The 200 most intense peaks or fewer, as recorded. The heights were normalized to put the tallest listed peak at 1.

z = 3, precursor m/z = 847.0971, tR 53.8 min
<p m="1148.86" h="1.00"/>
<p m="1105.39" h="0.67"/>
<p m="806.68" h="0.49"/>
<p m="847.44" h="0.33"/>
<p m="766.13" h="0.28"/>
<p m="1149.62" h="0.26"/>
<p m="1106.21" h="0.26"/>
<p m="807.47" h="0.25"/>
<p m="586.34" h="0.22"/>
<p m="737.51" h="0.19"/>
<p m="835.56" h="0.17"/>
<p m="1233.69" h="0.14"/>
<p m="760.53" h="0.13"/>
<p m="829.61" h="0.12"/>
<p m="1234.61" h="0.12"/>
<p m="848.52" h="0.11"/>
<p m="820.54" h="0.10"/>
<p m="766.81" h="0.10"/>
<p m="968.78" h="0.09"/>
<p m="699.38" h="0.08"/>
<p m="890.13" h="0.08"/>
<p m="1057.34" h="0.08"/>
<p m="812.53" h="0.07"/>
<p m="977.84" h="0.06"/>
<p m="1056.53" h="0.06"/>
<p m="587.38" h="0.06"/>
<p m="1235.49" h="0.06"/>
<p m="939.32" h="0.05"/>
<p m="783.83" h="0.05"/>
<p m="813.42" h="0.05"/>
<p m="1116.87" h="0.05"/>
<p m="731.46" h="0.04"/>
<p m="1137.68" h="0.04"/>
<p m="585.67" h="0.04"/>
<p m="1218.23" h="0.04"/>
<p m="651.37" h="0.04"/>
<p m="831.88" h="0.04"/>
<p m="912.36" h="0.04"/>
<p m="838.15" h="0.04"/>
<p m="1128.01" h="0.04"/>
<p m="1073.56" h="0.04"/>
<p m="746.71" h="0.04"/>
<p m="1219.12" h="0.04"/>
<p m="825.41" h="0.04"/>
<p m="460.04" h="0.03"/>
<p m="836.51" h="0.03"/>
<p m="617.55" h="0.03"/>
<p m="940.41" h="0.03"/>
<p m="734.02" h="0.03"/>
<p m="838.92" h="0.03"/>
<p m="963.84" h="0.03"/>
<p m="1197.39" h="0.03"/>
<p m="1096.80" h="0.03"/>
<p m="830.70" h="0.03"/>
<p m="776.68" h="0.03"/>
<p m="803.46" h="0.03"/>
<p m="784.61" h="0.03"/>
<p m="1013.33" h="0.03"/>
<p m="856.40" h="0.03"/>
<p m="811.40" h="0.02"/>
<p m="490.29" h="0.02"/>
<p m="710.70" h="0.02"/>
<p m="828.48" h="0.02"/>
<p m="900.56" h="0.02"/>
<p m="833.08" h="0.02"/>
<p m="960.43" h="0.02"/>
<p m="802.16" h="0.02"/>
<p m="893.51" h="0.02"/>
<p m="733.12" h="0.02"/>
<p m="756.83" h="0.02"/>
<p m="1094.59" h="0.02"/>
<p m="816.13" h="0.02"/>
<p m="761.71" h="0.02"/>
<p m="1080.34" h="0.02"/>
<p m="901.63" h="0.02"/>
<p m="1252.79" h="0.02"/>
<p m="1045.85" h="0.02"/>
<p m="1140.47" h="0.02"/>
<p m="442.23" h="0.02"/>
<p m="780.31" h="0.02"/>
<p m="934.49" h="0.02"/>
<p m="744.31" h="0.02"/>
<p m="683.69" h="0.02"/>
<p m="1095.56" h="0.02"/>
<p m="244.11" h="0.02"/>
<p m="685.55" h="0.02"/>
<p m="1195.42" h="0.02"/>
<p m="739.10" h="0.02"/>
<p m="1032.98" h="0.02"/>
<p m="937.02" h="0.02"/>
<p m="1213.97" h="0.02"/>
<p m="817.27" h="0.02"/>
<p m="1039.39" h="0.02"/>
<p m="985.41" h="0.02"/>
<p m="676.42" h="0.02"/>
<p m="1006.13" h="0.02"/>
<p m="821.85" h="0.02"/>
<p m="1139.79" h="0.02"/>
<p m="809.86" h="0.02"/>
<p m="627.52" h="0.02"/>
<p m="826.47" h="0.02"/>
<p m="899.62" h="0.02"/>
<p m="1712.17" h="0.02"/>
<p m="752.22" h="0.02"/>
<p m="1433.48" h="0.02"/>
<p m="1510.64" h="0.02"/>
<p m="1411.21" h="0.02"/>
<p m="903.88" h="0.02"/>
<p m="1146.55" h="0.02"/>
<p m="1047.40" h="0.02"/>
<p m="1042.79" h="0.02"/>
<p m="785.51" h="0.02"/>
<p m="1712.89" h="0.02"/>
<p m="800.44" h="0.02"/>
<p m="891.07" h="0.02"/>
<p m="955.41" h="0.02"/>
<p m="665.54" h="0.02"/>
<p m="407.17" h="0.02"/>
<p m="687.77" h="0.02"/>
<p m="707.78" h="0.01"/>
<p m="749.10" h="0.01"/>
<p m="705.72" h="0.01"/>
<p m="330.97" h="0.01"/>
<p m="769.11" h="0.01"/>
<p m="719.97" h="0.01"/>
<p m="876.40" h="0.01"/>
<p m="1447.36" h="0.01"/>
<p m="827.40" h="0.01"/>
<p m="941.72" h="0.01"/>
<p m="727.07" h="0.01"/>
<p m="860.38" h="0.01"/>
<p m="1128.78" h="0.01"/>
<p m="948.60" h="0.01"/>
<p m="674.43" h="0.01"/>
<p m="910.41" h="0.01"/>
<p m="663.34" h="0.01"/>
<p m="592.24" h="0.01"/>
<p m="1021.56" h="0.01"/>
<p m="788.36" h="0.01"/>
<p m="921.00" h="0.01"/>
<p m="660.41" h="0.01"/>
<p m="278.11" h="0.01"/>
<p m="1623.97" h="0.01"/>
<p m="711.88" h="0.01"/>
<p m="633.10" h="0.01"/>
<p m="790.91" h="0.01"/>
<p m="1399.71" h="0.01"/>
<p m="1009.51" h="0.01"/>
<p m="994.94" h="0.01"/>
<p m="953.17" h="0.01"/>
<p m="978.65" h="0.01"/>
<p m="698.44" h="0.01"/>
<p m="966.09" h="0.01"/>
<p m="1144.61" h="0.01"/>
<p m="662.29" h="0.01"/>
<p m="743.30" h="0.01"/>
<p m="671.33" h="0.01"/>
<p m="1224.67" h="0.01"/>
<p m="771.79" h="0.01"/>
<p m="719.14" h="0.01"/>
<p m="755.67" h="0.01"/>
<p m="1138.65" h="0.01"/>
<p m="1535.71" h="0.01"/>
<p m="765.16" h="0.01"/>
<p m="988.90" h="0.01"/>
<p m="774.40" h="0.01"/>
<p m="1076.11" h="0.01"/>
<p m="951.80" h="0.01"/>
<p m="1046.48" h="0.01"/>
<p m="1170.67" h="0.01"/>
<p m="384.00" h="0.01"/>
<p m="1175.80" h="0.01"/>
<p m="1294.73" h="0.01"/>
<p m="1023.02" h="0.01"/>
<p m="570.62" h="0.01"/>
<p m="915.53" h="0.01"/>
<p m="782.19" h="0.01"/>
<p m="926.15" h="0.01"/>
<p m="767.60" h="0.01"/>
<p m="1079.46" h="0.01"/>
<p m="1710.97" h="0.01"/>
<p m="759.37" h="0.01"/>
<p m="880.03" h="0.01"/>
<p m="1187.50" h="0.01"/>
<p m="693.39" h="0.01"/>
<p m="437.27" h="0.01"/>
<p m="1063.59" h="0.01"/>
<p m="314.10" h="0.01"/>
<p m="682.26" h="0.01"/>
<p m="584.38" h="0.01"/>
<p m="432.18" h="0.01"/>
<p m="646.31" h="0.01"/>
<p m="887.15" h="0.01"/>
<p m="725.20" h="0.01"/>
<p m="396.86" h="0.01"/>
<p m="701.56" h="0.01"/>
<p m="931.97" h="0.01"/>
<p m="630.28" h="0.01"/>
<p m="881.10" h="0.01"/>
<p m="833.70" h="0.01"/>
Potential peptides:
1. NESPSM(+15.99)VVLTNSHDLSLLPPASSK (prob. 0.99)
PTMs: oxidation on M6
Error: +2.3 ppm
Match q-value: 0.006
Annotated peaks: 586.34 [y6], 699.38 [y7], 812.53 [y8], 783.83 [y15²⁺], 890.13 [y17²⁺], 1013.33 [y19²⁺], 1105.39 [y21²⁺], 737.51 [y21³⁺], 1148.86 [y22²⁺], 766.13 [y22³⁺], 1197.39 [b23²⁺], 744.31 [b7-NH3], 968.78 [b18-H2O²⁺], 760.53 [y22-H2O³⁺ or y22-NH3³⁺], 587.38 [y6 isotope], 813.42 [y8 isotope]

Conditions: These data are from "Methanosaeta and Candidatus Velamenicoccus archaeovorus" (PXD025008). Sample details: run type: fraction series; organism: Methanosaeta and Candidatus Velamenicoccus archaeovorus (enrichment culture); material: cells; medium: methanogenic medium with limonene as carbon source; fraction: gel slice 01. The enzyme used for digestion was trypsin. The instrument was LTQ Orbitrap Velos, and the fragmentation method was CID. Fragment tolerance: 0.5 m/z.